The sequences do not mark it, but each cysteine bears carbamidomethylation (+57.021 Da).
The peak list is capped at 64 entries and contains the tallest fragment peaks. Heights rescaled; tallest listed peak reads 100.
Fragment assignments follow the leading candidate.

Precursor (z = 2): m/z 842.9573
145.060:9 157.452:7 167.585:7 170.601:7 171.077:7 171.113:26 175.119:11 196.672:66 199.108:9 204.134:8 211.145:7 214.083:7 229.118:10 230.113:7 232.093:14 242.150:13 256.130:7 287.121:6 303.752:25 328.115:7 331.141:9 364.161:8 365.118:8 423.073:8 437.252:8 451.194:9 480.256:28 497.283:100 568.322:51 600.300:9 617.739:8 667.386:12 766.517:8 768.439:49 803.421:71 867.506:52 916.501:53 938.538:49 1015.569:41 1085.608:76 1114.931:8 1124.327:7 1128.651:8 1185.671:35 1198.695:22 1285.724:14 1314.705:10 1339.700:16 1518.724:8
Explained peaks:
m/z 175.119: y1
m/z 497.283: y5
m/z 568.322: y6
m/z 667.386: y7
m/z 768.439: y8
m/z 867.506: y9
m/z 938.538: y10
m/z 1085.608: y11
m/z 1198.695: y12
m/z 1285.724: y13
m/z 145.060: b2
m/z 600.300: b7
m/z 480.256: y5-NH3
m/z 171.113: int(AV)
m/z 199.108: int(PT)
m/z 256.130: int(GPT)
Sequence: SGGPTSLFAVTVAPPGAR, 99%
Modifications: none
Calculated mass: 1683.8944 Da
Precursor error: +3.3 ppm
Bonds covered: 11 of 17
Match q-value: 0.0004
Species: Equus caballus
Precursor neutral mass: 1683.900 Da
Order taken from the database: S1-G2, G3-T5, P14-A17

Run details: The sample comes from Equus caballus. Recorded for this sample: material: dental pulp of cheek tooth; extract: guanidine hydrochloride extract. Peptides were produced with trypsin as the protease. Instrument: Q Exactive HF.